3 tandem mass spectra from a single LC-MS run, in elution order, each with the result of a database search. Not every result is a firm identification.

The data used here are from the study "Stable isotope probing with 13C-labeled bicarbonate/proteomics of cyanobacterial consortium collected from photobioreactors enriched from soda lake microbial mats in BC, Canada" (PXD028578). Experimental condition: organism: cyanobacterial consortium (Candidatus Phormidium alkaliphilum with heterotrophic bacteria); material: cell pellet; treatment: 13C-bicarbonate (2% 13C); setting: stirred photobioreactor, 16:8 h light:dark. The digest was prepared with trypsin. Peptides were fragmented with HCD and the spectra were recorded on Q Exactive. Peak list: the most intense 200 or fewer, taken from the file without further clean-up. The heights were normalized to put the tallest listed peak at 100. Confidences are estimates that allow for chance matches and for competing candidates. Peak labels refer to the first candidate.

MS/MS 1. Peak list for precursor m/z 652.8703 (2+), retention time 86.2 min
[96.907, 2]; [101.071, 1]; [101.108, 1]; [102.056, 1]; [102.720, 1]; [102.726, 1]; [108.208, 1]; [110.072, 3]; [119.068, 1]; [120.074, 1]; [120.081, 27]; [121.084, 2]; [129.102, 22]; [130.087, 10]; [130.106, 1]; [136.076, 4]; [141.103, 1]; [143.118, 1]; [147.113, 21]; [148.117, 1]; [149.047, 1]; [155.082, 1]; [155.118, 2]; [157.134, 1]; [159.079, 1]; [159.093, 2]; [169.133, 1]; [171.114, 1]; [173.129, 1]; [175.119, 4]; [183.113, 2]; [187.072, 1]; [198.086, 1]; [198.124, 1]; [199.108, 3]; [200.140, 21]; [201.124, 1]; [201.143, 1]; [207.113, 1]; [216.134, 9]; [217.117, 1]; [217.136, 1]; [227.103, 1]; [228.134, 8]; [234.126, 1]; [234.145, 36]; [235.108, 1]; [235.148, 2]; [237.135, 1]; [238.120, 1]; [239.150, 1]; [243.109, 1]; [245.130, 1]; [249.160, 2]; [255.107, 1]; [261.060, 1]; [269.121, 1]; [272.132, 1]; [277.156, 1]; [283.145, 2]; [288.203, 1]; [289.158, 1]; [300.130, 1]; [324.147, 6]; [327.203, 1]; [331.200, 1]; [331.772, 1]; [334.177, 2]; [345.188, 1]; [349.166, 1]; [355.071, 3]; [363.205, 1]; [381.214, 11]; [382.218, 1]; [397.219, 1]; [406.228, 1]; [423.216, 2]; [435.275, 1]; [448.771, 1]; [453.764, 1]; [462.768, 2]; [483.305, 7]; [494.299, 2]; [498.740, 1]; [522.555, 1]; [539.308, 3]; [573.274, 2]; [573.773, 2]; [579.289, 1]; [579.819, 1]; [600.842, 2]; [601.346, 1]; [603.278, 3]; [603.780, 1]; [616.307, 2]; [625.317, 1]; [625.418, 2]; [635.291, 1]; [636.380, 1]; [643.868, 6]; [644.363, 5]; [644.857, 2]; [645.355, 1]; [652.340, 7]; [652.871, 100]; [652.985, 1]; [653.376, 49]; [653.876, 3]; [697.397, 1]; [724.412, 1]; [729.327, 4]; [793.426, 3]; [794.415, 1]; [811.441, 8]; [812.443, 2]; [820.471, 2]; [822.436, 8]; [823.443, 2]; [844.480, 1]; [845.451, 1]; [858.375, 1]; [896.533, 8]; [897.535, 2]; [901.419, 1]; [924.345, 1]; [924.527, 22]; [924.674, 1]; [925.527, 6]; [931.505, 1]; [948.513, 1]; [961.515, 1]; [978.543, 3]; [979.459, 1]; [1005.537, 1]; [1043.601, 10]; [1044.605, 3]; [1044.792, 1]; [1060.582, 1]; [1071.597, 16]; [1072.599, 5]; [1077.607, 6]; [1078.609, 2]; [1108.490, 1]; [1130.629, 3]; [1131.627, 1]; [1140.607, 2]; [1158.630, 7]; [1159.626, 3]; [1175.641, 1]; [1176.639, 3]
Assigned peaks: -
Best hit: no peptide assigned

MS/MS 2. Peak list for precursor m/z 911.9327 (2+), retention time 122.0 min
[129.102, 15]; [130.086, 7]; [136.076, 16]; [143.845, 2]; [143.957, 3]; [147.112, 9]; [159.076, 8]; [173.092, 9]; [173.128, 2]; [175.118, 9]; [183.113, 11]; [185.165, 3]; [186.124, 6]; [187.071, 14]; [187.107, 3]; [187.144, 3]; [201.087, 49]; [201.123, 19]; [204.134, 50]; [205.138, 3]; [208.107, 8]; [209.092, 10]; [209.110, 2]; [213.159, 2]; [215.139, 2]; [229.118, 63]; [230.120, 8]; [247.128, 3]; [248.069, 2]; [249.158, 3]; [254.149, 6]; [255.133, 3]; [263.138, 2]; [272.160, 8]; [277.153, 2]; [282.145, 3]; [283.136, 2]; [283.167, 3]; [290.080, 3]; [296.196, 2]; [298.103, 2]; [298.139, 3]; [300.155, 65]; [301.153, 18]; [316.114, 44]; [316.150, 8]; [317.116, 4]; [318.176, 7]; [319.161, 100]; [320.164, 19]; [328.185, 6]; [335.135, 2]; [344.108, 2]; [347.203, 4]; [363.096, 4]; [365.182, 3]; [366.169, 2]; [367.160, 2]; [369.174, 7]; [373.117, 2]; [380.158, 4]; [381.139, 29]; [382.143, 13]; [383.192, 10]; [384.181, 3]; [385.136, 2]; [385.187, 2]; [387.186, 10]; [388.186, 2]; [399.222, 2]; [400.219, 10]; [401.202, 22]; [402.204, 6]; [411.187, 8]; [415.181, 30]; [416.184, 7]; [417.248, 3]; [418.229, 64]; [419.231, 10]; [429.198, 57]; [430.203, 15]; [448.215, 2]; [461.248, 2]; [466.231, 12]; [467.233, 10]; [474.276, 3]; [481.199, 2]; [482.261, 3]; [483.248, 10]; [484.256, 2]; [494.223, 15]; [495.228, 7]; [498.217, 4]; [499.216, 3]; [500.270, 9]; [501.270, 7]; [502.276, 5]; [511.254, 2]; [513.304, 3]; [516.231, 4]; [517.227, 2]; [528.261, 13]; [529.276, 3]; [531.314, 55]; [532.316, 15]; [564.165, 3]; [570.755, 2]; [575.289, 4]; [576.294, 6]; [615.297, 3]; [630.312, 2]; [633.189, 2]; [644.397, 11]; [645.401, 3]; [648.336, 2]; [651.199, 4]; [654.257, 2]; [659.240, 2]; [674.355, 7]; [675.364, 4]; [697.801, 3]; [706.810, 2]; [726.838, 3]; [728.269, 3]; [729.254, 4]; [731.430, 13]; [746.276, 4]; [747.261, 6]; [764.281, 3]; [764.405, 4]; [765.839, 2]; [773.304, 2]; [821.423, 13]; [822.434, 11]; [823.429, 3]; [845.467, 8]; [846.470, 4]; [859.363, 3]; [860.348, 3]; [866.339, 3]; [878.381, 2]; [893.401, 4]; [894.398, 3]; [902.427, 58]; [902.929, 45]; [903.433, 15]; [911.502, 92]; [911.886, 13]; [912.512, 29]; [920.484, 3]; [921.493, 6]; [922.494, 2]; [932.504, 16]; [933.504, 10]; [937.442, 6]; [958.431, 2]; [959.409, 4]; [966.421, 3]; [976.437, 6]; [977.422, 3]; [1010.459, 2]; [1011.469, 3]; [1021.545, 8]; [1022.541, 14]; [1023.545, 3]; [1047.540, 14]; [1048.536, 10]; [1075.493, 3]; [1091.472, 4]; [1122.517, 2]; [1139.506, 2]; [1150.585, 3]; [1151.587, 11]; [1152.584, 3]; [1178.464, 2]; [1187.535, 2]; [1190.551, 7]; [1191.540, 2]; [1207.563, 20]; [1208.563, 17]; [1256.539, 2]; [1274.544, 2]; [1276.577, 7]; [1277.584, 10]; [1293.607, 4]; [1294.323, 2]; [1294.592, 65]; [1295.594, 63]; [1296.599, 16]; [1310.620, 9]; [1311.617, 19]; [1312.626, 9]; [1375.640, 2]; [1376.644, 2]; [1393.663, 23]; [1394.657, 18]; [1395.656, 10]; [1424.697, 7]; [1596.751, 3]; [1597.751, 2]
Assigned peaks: y1 = 175.118, y3 = 347.203, y4 = 461.248, y5 = 575.289, y6 = 674.355, y7 = 821.423, y8 = 920.484, y9 = 1021.545, y10 = 1150.585, y11 = 1310.620, b3 = 283.136, b5 = 511.254, y11-NH3 = 1293.607, b2-H2O = 208.107, b2-NH3 = 209.092, b5-NH3 = 494.223, b6-NH3 = 654.257, parent-NH3^2 = 902.427, b2-H2O isotope = 209.110, b5-NH3 isotope = 495.228, y5 isotope = 576.294, y6 isotope = 675.364, parent-NH3^2 isotope = 902.929, parent-NH3^2 2nd isotope = 903.433, y8 isotope = 921.493, y8 2nd isotope = 922.494, y9 isotope = 1022.541, y9 2nd isotope = 1023.545, y10 isotope = 1151.587, y10 2nd isotope = 1152.584, y11 isotope = 1311.617, y11 2nd isotope = 1312.626
Best hit: QPGEVC[+57.0215]ETVFVNNTAR as its M+2 isotope
Est. probability: 50%
Alternatives: something unlisted - 50%

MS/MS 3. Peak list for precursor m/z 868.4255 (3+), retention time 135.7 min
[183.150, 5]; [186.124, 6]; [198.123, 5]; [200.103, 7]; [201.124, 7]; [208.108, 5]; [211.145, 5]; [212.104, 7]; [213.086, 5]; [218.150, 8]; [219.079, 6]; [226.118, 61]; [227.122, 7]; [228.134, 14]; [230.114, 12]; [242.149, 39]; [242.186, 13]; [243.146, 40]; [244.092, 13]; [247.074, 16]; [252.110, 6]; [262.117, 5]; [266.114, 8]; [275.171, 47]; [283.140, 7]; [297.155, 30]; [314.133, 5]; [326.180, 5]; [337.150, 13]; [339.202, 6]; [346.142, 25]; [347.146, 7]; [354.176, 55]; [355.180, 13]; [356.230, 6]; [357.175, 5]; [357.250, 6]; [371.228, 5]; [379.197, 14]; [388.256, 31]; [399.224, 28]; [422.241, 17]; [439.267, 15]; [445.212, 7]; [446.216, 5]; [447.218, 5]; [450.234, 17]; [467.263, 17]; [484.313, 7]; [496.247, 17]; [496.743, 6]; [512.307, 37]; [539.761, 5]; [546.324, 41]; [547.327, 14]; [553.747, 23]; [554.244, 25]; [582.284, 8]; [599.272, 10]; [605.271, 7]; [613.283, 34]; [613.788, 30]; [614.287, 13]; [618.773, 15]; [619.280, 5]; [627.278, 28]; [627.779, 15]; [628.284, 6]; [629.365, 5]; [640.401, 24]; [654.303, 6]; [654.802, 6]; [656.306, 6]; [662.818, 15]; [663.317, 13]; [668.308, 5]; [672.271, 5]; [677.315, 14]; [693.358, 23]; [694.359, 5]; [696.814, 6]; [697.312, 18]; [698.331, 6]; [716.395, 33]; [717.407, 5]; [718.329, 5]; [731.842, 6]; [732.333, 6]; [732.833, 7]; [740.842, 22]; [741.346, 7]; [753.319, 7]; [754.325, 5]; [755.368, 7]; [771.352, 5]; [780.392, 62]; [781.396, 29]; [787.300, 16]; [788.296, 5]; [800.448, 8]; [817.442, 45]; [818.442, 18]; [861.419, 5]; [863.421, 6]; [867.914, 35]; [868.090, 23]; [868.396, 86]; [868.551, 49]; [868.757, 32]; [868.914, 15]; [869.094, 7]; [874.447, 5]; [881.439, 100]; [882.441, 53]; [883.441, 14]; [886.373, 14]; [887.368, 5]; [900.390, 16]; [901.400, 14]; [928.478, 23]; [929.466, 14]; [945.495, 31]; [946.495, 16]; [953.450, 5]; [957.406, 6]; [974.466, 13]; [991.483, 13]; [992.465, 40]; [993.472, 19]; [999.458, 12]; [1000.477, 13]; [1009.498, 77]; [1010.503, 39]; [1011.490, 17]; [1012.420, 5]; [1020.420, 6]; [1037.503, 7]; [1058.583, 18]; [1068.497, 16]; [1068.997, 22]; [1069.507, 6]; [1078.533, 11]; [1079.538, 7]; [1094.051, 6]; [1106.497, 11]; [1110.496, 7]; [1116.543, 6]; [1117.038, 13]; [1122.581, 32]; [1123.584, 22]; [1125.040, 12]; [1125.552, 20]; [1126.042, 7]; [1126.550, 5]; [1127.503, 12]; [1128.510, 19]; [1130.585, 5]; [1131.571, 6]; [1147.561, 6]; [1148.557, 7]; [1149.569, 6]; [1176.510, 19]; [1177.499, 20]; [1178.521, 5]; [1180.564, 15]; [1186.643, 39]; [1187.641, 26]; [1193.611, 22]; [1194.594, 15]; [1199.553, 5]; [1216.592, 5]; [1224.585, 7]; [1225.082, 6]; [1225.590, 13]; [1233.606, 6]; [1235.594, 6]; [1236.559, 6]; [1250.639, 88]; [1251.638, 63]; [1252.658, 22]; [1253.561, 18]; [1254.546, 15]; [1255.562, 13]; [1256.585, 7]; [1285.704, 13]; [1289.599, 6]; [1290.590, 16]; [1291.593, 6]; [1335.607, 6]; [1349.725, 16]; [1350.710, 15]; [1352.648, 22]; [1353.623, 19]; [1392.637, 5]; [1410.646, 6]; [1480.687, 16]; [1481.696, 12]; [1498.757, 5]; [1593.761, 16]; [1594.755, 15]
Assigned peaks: y2 = 218.150, y3 = 275.171, y4 = 388.256, y6 = 546.324, b3 = 226.118, b4 = 354.176, b5 = 467.263, b6 = 582.284, b7 = 697.312, b11 = 1106.497, b11^2 = 553.747, b12 = 1253.561, b12^2 = 627.278, y2-NH3 = 201.124, y4-NH3 = 371.228, b3-H2O = 208.108, b4-NH3 = 337.150, b5-NH3 = 450.234, b12-NH3^2 = 618.773, a3 = 198.123, a4 = 326.180, a5 = 439.267, b3 isotope = 227.122, b4 isotope = 355.180, y6 isotope = 547.327, b11^2 isotope = 554.244, b12-NH3^2 isotope = 619.280, b12^2 isotope = 627.779, b12^2 2nd isotope = 628.284
Best hit: GPAQLDDGTHNFLGALQ[+0.9840]TSMGTLGAK as its M+2 isotope
Est. probability: 75%
Alternatives: GPAQLDDGTHNFLGALQTSMGTLGAK as its M+3 isotope - 10%